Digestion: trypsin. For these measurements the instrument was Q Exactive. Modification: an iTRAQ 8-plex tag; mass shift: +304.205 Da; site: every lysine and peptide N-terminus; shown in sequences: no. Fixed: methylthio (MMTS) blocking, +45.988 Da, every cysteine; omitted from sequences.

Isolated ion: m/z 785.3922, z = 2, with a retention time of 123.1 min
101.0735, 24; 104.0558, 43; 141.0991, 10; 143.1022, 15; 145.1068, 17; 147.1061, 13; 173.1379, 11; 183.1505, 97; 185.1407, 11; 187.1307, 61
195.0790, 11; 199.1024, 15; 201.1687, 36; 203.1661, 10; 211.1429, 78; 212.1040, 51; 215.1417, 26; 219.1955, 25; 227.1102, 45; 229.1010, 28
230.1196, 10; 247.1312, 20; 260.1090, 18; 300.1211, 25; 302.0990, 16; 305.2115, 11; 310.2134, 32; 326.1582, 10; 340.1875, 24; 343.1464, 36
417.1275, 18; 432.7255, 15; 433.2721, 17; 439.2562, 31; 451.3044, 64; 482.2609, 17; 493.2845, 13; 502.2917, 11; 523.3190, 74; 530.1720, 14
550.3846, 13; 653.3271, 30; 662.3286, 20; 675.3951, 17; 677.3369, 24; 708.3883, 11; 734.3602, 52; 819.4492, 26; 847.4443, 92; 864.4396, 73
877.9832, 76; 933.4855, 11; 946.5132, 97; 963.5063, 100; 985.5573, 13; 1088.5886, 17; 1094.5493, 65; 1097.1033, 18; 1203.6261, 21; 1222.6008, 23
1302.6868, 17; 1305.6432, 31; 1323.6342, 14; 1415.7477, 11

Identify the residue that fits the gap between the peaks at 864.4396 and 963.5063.
Subtraction gives 99.0667, which matches the residue mass of valine (V) (99.0684).

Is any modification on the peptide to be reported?
Negative.

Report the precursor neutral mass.
Mass (neutral) 1568.770 Da, computed as (m/z − 1.00728) × 2.

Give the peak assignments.
247.1312 y2, 523.3190 b2, 864.4396 b5, 963.5063 b6, 1094.5493 b7, 1222.6008 b8, 1323.6342 b9, 1305.6432 b9-18, 305.2115 cleaved tag

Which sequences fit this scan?
FAPEDVMQTID
Match confidence: confident

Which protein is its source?
Putative translation protein SH3 (Lalb_Chr09g0323581, A0A6A4PYP3, Lupinus albus), residues 136 to 146 (not unique: other genes encoding it, 4).

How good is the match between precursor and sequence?
A theoretical m/z of 785.3922 puts the error at 0.0 ppm.

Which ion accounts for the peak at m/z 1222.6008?
m/z 1222.6008 represents b8, namely the first 8 residues (FAPEDVMQ), charge 1+.

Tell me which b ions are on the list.
b2, b5, b6, b7, b8 and b9.